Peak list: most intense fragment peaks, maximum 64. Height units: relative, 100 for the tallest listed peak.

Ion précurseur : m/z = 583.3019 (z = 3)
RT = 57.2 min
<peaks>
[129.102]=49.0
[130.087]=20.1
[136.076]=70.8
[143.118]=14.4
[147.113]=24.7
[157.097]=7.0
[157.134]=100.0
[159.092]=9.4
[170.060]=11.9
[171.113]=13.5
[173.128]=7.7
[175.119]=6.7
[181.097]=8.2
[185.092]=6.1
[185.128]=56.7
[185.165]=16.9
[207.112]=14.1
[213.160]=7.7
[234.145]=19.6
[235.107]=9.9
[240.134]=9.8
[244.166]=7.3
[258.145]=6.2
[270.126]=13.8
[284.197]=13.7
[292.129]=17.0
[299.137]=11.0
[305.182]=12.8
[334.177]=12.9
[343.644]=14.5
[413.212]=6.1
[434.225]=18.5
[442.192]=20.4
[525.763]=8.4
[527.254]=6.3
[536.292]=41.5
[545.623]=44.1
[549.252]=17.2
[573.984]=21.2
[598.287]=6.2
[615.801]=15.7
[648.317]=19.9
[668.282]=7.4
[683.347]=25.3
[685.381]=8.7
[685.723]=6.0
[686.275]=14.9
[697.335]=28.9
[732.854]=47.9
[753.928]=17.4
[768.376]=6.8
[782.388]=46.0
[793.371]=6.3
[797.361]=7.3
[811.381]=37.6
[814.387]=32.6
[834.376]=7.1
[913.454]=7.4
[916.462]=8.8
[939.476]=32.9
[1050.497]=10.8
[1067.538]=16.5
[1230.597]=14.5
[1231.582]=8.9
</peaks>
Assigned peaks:
| m/z | ion |
|---|---|
| 129.102 | y1-18 |
| 130.087 | y1-17 |
| 136.076 | immonium Y |
| 143.118 | int(VA-28) |
| 147.113 | y1 |
| 157.134 | a2 |
| 171.113 | int(VA) |
| 185.128 | b2 |
| 185.165 | int(LV-28) |
| 207.112 | int(AY-28) |
| 213.160 | int(LV) |
| 234.145 | y2 |
| 235.107 | int(AY) |
| 284.197 | b3 |
| 292.129 | int(YQ) |
| 305.182 | y3 |
| 334.177 | int(VAY) |
| 434.225 | y4 |
| 525.763 | y9-17^2 |
| 549.252 | y5 |
| 615.801 | y10^2 |
| 648.317 | y6 |
| 697.335 | y11^2 |
| 732.854 | y12^2 |
| 782.388 | y13^2 |
| 793.371 | y7-18 |
| 811.381 | y7 |
| 939.476 | y8 |
| 1067.538 | y9 |
| 1230.597 | y10 |
Hits:
1. ALVAYYQKYVDEASK	very high
PTMs: none | Elemental formula: C81H122N18O25 | Monoisotopic mass: 1746.8829 Da | Precursor mass error: +0.6 ppm | Bond coverage: 13 of 14 | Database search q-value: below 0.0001 | Protein's organism: Mus musculus | Observed mass: 1746.884 Da

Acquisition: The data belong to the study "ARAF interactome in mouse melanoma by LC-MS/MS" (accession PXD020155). Organism: Mus musculus. Conditions of this sample: strain: NRAS-mutated mouse melanoma cells; material: cultured melanoma cells; medium: HAM F-12 with 10% fetal bovine serum; extract: anti-ARAF immunoprecipitation, on-bead tryptic digest. Protein digestion was performed with trypsin. Instrument = Q Exactive HF-X; fragmentation = HCD.